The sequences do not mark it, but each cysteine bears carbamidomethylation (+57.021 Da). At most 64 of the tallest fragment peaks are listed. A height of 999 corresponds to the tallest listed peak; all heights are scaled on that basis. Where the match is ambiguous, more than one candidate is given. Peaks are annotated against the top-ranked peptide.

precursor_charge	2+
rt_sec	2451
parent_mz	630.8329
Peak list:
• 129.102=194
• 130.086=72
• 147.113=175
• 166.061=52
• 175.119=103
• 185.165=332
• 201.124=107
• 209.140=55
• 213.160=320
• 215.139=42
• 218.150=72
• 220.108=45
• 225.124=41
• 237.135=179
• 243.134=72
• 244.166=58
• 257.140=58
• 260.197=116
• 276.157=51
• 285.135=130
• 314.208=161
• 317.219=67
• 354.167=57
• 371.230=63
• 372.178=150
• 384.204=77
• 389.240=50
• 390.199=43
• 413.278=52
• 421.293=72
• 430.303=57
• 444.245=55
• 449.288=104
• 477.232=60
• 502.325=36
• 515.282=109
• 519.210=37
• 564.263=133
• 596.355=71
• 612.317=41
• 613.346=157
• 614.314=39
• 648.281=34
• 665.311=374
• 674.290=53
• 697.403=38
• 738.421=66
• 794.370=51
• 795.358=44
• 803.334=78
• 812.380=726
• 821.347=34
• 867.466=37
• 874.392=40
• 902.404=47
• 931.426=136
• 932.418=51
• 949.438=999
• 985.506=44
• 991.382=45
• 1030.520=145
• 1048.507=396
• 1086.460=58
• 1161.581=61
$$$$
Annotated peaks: [(147.113, "y1"), (276.157, "y2"), (390.199, "y3"), (477.232, "y4"), (564.263, "y5"), (665.311, "y6"), (812.380, "y7"), (949.438, "y8"), (1048.507, "y9"), (1161.581, "y10"), (213.160, "b2"), (449.288, "b4"), (596.355, "b5"), (697.403, "b6"), (985.506, "b9"), (129.102, "y1-H2O"), (130.086, "y1-NH3"), (648.281, "y6-NH3"), (794.370, "y7-H2O"), (795.358, "y7-NH3"), (931.426, "y8-H2O"), (932.418, "y8-NH3"), (185.165, "a2"), (421.293, "a4"), (209.140, "int(VH-CO)"), (237.135, "int(VH)"), (257.140, "int(HF-CO)"), (285.135, "int(HF)"), (384.204, "int(VHF)")]
Best match: VIVHFTSSNEK
How sure: 0.99
Next best: none
Modifications: none | Chemical formula: C56H89N15O18 | Mass error: +0.2 ppm | Protein: protein-tyrosine-phosphatase (g.37799, A0A1B6FLS9) | Position in protein: 109-119 | Order not fixed by the main ion series: none

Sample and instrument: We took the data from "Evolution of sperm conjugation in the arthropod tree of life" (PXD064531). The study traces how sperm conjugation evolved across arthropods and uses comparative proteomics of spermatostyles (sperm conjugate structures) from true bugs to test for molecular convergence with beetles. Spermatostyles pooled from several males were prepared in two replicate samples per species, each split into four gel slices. Sample details: organism: Cuerna striata; material: spermatostyles (pooled from several males); extract: SDS-PAGE gel slice, in-gel tryptic digest; fraction: gel slice 3. The proteins underwent trypsin digestion. Acquisition instrument: Orbitrap Fusion Lumos.